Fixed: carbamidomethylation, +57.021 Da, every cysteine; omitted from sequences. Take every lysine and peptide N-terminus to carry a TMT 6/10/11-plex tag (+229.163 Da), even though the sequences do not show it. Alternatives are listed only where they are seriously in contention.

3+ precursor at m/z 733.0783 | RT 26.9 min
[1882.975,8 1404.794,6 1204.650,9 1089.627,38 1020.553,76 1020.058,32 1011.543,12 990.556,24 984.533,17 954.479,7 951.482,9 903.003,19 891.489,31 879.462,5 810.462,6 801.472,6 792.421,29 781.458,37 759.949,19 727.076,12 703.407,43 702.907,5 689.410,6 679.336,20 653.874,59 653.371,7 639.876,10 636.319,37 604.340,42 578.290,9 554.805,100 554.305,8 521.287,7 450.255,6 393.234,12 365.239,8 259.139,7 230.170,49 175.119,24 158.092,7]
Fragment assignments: 175.119 y1+; 578.290 y5+; 679.336 y6+; 792.421 y7+; 891.489 y8+; 990.556 y9+; 1089.627 y10+; 1204.650 y11+; 781.458 y12++; 903.003 y15++; 393.234 b1+; 450.255 b2+; 521.287 b3+; 636.319 b4+; 554.805 b6++; 604.340 b7++; 653.874 b8++; 703.407 b9++; 759.949 b10++; 158.092 y1-NH3+; 259.139 y2-NH3+; 801.472 b11-H2O++; 365.239 a1+; 727.076 prec-H2O+++; 230.170 tag ion
Peptide: YGADKDVVVLTSSQTR [0.99]
Modified residues: only the fixed ones | Theoretical neutral mass: 2196.2156 Da | Precursor mass error: -1.1 ppm | Intensity explained: 75% | Bond coverage: 12 of 15 | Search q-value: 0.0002 | From protein: Retinol-binding protein 3 (RBP3, P10745) | Protein positions: 221-236 | Taxon: Homo sapiens

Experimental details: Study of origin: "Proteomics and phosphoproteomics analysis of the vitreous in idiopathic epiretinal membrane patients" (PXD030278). This sample is of Homo sapiens origin. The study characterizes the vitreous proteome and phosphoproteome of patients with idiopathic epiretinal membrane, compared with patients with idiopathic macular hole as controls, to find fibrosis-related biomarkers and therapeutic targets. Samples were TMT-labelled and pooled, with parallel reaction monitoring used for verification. Sample conditions: material: vitreous humor. The proteins had been digested by trypsin. The fragmentation method was HCD, and the measurements were made on Orbitrap Exploris 480.